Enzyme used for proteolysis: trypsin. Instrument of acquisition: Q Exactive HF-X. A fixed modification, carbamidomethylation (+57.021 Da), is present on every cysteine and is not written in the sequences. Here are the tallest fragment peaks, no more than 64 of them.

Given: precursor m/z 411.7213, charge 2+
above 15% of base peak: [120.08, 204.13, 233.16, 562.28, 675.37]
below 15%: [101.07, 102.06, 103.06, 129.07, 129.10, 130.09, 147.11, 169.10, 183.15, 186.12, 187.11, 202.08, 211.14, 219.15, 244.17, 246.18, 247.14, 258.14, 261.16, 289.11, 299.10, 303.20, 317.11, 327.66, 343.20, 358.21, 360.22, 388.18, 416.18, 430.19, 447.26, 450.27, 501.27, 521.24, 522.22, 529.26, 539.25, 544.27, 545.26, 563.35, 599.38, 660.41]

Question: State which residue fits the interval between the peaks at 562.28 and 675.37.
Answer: The gap comes to 113.09. The residue that fits is leucine or isoleucine (L/I), residue mass 113.08.

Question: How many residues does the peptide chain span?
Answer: Residues: 7.

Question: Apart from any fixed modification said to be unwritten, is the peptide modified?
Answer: No, nothing to report.

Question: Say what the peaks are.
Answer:
imm. F: 120.08
y1-18: 129.10
y1-17: 130.09
y1: 147.11
internal SN: 202.08
a2: 233.16
y2: 246.18
b2: 261.16
internal DSN-18: 299.10
internal DSN: 317.11
y3-17: 343.20
y3: 360.22
internal DSNV: 416.18
internal LDSN: 430.19
y4: 447.26
y5-18: 544.27
y5-17: 545.26
y5: 562.28
y6: 675.37

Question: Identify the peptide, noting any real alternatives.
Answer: FLDSNVK (almost certain)

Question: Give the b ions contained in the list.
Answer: b2.